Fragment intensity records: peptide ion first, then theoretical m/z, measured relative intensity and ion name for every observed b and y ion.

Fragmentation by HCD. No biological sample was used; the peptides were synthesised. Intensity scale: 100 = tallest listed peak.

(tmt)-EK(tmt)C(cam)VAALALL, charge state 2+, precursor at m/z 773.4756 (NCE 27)
  245.186 3 = y2
  523.807 4 = b5++
  559.326 14 = b6++
  615.868 40 = b7++
  651.386 100 = b8++
  707.928 76 = b9++
  1117.644 1 = b6
  1301.765 1 = b8

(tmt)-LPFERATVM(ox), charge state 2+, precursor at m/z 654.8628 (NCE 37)
  166.053 17 = y1
  265.122 6 = y2
  343.254 100 = b1
  436.763 15 = b5++
  440.307 3 = b2
  472.282 6 = b6++
  522.806 18 = b7++
  572.340 12 = b8++
  587.375 25 = b3
  716.418 22 = b4
  966.471 31 = y8
  1044.604 7 = b7

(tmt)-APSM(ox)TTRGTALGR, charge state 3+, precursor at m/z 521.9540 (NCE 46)
  175.119 75 = y1
  232.140 16 = y2
  301.207 100 = b1
  345.224 12 = y3
  365.720 23 = y7++
  398.260 6 = b2
  416.243 58 = y8++
  466.767 12 = y9++
  485.292 43 = b3
  517.309 14 = y5
  574.331 73 = y6
  574.800 2 = b9++
  583.801 2 = y11++
  610.319 2 = b10++
  632.328 4 = b4
  695.372 2 = b12++

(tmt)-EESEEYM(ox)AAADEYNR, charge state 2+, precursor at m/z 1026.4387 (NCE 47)
  175.119 92 = y1
  289.162 22 = y2
  359.213 100 = b1
  452.225 51 = y3
  488.255 77 = b2
  575.287 49 = b3
  581.268 95 = y4
  696.295 8 = y5
  704.330 73 = b4
  767.332 5 = y6
  833.373 87 = b5
  838.369 7 = y7
  909.406 11 = y8
  996.436 24 = b6

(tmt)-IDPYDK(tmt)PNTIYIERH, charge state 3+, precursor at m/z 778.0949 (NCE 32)
  156.077 78 = y1
  312.178 11 = y2
  343.254 17 = b1
  458.281 100 = b2
  595.845 22 = b6++
  701.393 6 = b8++
  750.430 67 = y10++
  751.916 11 = b9++
  807.944 6 = y11++
  808.458 11 = b10++
  833.424 39 = b5
  889.990 11 = b11++
  938.002 72 = y13++
  995.515 6 = y14++
  1011.053 6 = b13++
  1142.595 11 = y9

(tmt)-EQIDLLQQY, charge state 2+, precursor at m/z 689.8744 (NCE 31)
  182.081 10 = y1
  310.140 8 = y2
  359.213 4 = b1
  438.198 2 = y3
  487.271 11 = b2
  600.355 10 = b3
  715.382 80 = b4
  828.466 100 = b5
  941.551 63 = b6
  1069.609 26 = b7

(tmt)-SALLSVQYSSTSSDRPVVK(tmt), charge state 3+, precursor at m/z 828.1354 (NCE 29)
  317.202 24 = b1
  376.276 65 = y1
  388.239 37 = b2
  414.287 100 = y5++
  475.344 17 = y2
  501.323 50 = b3
  515.316 7 = y7++
  614.407 46 = b4
  671.465 54 = y4
  696.388 7 = y11++
  701.440 39 = b5
  777.920 22 = y12++
  800.508 22 = b6
  841.949 30 = y13++
  891.483 20 = y14++
  906.470 30 = b15++
  928.567 35 = b7
  934.999 59 = y15++
  991.541 48 = y16++
  1004.531 9 = b17++
  1048.083 24 = y17++
  1054.065 13 = b18++
  1083.602 26 = y18++
  1091.630 9 = b8
  1178.662 7 = b9
  1304.737 7 = y10
  1391.769 13 = y11
  1554.833 13 = y12
  1655.833 20 = b14
  1682.891 7 = y13

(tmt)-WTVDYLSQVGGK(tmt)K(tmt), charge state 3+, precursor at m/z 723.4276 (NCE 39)
  367.270 2 = y2++
  376.276 39 = y1
  395.781 8 = y3++
  416.250 44 = b1
  424.292 39 = y4++
  473.826 24 = y5++
  517.297 32 = b2
  537.855 14 = y6++
  581.371 31 = y7++
  616.366 19 = b3
  637.913 12 = y8++
  719.445 44 = y9++
  731.393 100 = b4
  733.534 4 = y2
  776.959 15 = y10++
  790.555 13 = y3
  826.493 10 = y11++
  847.577 59 = y4
  877.017 24 = y12++
  894.456 42 = b5
  897.004 4 = b12++
  946.645 20 = y5
  1074.703 6 = y6
  1094.572 9 = b7
  1161.736 15 = y7
  1222.631 5 = b8
  1274.820 3 = y8
  1321.699 3 = b9
  1437.883 2 = y9
  1552.910 1 = y10

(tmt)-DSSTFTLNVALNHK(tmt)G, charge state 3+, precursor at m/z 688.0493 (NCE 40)
  285.682 30 = y3++
  342.703 9 = y4++
  345.197 18 = b1
  432.229 9 = b2
  433.297 100 = y2
  519.261 22 = b3
  570.356 57 = y3
  620.309 81 = b4
  684.399 49 = y4
  767.377 76 = b5
  797.483 29 = y5
  868.425 85 = b6
  967.589 7 = y7
  981.509 26 = b7
  1081.632 7 = y8
  1095.552 32 = b8